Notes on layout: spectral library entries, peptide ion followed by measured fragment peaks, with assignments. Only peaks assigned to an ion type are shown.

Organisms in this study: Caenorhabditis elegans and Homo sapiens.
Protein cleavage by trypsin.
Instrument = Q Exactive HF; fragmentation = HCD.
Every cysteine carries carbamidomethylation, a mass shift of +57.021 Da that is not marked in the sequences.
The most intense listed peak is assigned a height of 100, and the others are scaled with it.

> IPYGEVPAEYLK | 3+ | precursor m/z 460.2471
102.055, 22 = immonium E
129.102, 88 = y1-H2O+
130.086, 77 = y1-NH3+
136.076, 60 = immonium Y
147.113, 100 = y1+
183.149, 24 = a2+
211.144, 23 = b2+
242.187, 7 = y2-H2O+
260.197, 45 = y2+
286.142, 6 = internal-GEV
298.140, 58 = internal-PAE
318.145, 30 = internal-PYG
350.135, 18 = internal-YGE
360.699, 74 = y6++
364.151, 31 = internal-AEY
374.208, 10 = b3+
423.260, 31 = y3+
431.227, 21 = b4+
447.187, 72 = internal-PYGE
532.275, 25 = a5+
534.290, 12 = y4-H2O+
552.302, 22 = y4+
560.272, 66 = b5+
574.289, 12 = internal-PAEYL
623.341, 50 = y5+
631.347, 25 = a6+
659.338, 22 = b6+
720.391, 59 = y6+
Certainty: secure, 99%

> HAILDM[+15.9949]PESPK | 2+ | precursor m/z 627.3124
102.055, 25 = immonium E
110.072, 100 = immonium H
129.102, 74 = y1-H2O+
130.086, 38 = y1-NH3+
147.113, 68 = y1+
181.109, 35 = a2+
209.104, 86 = b2+
226.155, 7 = y2-H2O+
244.165, 44 = y2+
304.177, 22 = b3-H2O+
314.134, 7 = internal-PES
322.186, 19 = b3+
331.198, 16 = y3+
453.209, 9 = b8-H2O++
550.300, 8 = b5+
557.293, 13 = y5+
595.314, 14 = p-CH4SO++
640.328, 9 = y6-CH4SO+
697.337, 8 = b6+
819.363, 7 = y7+
868.436, 8 = y8-CH4SO+
981.532, 19 = y9-CH4SO+
1045.507, 8 = y9+
1052.560, 11 = y10-CH4SO+
Certainty: secure, 99%